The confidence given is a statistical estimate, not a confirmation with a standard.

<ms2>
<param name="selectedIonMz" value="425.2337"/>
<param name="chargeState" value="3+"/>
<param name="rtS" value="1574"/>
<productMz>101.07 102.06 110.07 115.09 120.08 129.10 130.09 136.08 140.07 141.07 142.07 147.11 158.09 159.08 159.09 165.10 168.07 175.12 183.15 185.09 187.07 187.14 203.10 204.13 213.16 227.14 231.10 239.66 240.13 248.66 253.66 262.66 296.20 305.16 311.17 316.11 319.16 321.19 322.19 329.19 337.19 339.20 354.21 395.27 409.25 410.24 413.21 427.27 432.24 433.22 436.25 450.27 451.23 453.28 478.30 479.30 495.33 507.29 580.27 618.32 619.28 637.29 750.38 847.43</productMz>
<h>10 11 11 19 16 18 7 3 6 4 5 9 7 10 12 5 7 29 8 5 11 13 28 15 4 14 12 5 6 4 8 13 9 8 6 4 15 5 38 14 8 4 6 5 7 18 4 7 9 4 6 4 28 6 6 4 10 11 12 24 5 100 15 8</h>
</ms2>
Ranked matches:
1) QKVAPLGEEFR [0.99]
Modified residues: none; Molecular formula: C57H92N16O17; Precursor error: -2.6 ppm; Intensity explained: 52%; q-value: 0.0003; Protein: Apolipoprotein A-I (APOA1, P15497); Position in protein: 140-150; Species: Bos taurus; Measured neutral mass: 1272.679 Da
Identified fragments: a1 (101.07), imm(E) (102.06), b2-H2O^2+ (120.08), y1-NH3 (158.09), GE-CO internal (159.08), y1 (175.12), GE internal (187.07), b2-NH3 (240.13), b5-H2O^2+ (253.66), b5^2+ (262.66), y2-NH3 (305.16), GEE internal (316.11), y2 (322.19), b3-NH3 (339.20), b4-H2O (409.25), b4-NH3 (410.24), b4 (427.27), y3-H2O (433.22), y3 (451.23), b5-NH3 (507.29), y4 (580.27), y5-H2O (619.28), y5 (637.29), y6 (750.38), y7 (847.43)

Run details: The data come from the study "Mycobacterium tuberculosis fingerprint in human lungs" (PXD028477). Species in the dataset: Homo sapiens and Mycobacterium tuberculosis H37Rv. Recorded for this sample: material: exhaled breath condensate; extract: total protein, trypsin digest. For digestion, trypsin was used. What were the spectra measured on? Q Exactive HF-X.